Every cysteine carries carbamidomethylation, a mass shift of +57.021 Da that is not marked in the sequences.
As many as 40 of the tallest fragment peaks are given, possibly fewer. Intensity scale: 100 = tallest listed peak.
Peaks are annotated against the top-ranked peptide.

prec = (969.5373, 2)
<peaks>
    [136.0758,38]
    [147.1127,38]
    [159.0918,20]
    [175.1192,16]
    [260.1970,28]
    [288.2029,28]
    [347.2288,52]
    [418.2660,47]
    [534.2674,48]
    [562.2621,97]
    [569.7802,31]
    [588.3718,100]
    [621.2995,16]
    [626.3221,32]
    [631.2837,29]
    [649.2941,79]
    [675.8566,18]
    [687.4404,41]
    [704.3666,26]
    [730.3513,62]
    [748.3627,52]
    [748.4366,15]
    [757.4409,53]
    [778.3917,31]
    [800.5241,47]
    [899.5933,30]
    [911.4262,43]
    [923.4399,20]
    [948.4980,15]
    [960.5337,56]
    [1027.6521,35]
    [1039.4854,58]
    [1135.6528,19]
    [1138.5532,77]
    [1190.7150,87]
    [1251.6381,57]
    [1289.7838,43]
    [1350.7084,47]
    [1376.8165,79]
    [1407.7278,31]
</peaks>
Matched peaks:
147.1127	y1
260.1970	y2
347.2288	y3
418.2660	y4
588.3718	y6
687.4404	y7
800.5241	y8
899.5933	y9
1027.6521	y10
1190.7150	y11
1289.7838	y12
1376.8165	y13
757.4409	y14++
562.2621	b5
649.2941	b6
748.3627	b7
911.4262	b8
1039.4854	b9
1138.5532	b10
569.7802	b10++
1251.6381	b11
626.3221	b11++
1350.7084	b12
675.8566	b12++
1407.7278	b13
704.3666	b13++
748.4366	y14-H2O++
631.2837	b6-H2O
730.3513	b7-H2O
534.2674	a5
621.2995	a6
960.5337	precursor-H2O++
136.0758	Y immonium
Call: [-17.0265]-QALEHSVYQVLVGLASIK (0.99)
Modified residues: cyclisation to pyroglutamate on the N-terminus
Calculated mass: 1937.0622 Da
Mass error: -1.1 ppm
Backbone bonds with an ion: 14 of 17
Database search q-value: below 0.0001
Source protein: ATPase involved in chromosome partitioning (parA2, Q0K5L8)
Position in protein: 54-71

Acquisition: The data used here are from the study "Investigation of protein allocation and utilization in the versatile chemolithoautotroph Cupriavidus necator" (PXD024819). Source organism: Cupriavidus necator H16. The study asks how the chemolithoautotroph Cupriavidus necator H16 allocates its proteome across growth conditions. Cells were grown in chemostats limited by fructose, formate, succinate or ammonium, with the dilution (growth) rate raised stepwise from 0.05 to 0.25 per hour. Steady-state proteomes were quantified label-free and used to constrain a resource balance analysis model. The sample: strain: H16 (DSM 428); genome: GCA_000009285.2; material: whole cells; setting: chemostat steady state; medium: minimal medium, ammonium limitation (fructose carbon source); dilution rate: 0.20 per hour. Protein cleavage by trypsin. Spectra were acquired by HCD fragmentation; the instrument was Q Exactive HF.